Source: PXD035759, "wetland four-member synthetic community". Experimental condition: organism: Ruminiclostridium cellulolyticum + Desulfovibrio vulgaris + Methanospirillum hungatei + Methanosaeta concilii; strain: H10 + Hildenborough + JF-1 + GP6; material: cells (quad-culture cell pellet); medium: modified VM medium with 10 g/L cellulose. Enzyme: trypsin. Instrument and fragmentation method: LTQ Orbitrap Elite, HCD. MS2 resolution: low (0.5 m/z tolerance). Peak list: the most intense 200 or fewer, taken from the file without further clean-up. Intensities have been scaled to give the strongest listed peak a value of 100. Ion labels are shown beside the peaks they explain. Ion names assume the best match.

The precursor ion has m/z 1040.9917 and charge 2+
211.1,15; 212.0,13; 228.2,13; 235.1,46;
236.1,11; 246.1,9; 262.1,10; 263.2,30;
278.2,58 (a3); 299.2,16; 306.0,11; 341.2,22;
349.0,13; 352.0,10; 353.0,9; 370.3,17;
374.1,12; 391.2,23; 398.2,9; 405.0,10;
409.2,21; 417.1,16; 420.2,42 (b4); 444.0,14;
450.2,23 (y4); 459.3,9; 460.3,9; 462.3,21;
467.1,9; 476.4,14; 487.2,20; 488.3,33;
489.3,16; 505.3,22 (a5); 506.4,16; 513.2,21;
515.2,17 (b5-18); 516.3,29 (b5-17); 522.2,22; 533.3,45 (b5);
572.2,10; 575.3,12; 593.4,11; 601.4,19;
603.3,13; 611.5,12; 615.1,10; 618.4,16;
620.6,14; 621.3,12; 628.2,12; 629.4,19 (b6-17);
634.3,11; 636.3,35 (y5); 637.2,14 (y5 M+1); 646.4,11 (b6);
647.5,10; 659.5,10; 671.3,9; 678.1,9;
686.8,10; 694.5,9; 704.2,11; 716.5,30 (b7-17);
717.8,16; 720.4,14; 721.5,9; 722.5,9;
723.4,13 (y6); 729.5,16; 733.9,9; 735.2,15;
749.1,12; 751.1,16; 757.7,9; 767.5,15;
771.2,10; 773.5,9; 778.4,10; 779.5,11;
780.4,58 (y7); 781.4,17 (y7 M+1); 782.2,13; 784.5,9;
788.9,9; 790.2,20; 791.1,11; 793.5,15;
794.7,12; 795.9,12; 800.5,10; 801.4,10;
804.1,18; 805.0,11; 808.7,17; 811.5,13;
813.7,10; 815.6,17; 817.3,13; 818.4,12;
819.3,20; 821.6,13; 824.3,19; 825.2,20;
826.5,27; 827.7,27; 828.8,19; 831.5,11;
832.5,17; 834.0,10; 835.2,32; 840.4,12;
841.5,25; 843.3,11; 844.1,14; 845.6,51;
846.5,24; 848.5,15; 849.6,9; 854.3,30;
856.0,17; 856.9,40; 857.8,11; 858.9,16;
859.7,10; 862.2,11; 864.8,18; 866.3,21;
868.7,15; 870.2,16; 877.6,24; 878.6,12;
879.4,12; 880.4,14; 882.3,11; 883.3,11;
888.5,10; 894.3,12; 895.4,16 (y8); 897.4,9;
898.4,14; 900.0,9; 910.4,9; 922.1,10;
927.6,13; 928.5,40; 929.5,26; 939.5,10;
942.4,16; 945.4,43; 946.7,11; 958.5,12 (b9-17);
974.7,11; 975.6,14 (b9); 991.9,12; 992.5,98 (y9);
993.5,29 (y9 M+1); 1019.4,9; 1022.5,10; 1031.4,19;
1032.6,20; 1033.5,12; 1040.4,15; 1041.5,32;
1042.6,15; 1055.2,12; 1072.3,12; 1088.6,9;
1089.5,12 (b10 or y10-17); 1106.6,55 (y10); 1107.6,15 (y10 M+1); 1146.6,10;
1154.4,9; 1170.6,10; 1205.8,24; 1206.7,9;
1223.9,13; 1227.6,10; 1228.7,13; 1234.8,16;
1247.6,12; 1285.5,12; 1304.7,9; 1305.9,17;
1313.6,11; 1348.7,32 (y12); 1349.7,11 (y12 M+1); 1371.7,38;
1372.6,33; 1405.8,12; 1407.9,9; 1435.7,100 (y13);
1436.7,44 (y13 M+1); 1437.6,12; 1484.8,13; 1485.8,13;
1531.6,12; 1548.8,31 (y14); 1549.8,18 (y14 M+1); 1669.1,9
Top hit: AAYNLLSNQNPDGSWGM(+15.99)VK
Confidence: 99%
Calculated mass: 2079.9684 Da | Precursor mass error: +0.2 ppm | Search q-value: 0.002 | Species: Ruminiclostridium cellulolyticum | Neutral mass: 2079.969 Da